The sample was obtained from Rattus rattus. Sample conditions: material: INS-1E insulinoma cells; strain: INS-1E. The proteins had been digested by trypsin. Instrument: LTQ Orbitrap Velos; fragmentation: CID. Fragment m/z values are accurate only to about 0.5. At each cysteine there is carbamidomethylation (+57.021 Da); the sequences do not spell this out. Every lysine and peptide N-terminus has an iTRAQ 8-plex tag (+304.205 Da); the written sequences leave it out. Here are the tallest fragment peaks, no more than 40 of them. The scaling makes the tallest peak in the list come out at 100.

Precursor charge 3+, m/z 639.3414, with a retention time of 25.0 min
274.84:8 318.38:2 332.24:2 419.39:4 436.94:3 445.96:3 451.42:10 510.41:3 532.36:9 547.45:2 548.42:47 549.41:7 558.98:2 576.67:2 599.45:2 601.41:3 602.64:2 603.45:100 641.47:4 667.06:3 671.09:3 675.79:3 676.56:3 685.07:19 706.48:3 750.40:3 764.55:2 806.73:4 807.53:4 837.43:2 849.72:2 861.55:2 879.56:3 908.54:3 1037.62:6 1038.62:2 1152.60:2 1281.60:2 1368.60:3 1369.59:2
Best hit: NLSSTTEDESPK [99%]
PTMs: only the fixed ones | Formula: C66[13C]14H134N20[15N]2O31 | Matched intensity: 53% | Backbone bonds with an ion: 10 of 11 | Protein match: Ladinin 1 (Lad1, G3V779) | Neutral mass: 1915.002 Da | Order not fixed by the main ion series: none
Assignments: y(2)++ = 274.84; y(3)++ = 318.38; b(1) = 419.39; b(6)-H2O++ = 445.96; y(1) = 451.42; b(7)-H2O++ = 510.41; b(2) = 532.36; y(2) = 548.42; y(2) isotope = 549.41; b(3)-H2O = 601.41; b(9)++ = 641.47; b(10)++ = 685.07; b(4) = 706.48; y(4) = 764.55; b(5) = 807.53; y(5)-H2O = 861.55; y(5) = 879.56; b(6) = 908.54; b(7) = 1037.62; b(7) isotope = 1038.62; b(8) = 1152.60; b(9) = 1281.60; b(10) = 1368.60; b(10) isotope = 1369.59